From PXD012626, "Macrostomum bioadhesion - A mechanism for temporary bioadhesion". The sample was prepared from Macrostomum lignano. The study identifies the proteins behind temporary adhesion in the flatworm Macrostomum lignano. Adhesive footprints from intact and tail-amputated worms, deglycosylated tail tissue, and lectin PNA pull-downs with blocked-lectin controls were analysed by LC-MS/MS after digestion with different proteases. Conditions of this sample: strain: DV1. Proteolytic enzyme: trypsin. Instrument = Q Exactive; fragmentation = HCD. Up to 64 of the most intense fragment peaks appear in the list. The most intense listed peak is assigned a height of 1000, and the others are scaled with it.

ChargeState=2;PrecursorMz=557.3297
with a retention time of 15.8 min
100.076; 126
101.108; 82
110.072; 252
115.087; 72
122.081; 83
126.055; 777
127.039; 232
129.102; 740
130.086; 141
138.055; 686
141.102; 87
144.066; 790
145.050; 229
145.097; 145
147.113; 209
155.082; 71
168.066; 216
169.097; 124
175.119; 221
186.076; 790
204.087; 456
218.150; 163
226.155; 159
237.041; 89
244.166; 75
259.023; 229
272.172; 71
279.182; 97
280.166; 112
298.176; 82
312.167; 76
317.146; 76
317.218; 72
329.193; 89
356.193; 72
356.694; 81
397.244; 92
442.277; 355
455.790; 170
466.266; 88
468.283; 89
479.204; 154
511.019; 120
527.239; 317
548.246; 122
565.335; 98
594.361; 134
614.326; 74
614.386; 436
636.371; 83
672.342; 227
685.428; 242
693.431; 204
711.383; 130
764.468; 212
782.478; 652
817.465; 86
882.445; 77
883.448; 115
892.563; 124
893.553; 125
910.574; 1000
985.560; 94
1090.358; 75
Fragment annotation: 101.11: a1, 129.10: y1-H2O, 130.09: y1-NH3, 138.06: ox HexNAc fragment, 141.10: PA-CO internal, 144.07: ox HexNAc fragment, 147.11: y1, 168.07: ox HexNAc-2H2O, 169.10: PA internal, 186.08: ox HexNAc-H2O, 204.09: ox HexNAc, 218.15: y2, 226.16: b2, 279.18: b3-H2O, 280.17: b3-NH3, 298.18: PTV internal, 317.22: y3, 397.24: PTVV internal, 455.79: Y0++, 466.27: PAPTV internal, 468.28: PTVVA internal, 565.34: PAPTVV internal, 594.36: b6, 614.39: y6, 685.43: y7, 693.43: b7, 764.47: b8, 782.48: y8, 910.57: Y0
Candidate: KPAPT(O-HexNAc1)VVAK
How sure: probable
Modified residues: O-linked sugar of composition HexNAc1 on T5 | Calculated monoisotopic mass: 1112.6441 Da | Bonds covered: 6 of 8 | Measured neutral mass: 1112.645 Da | Residues the ladder does not order: P4-V6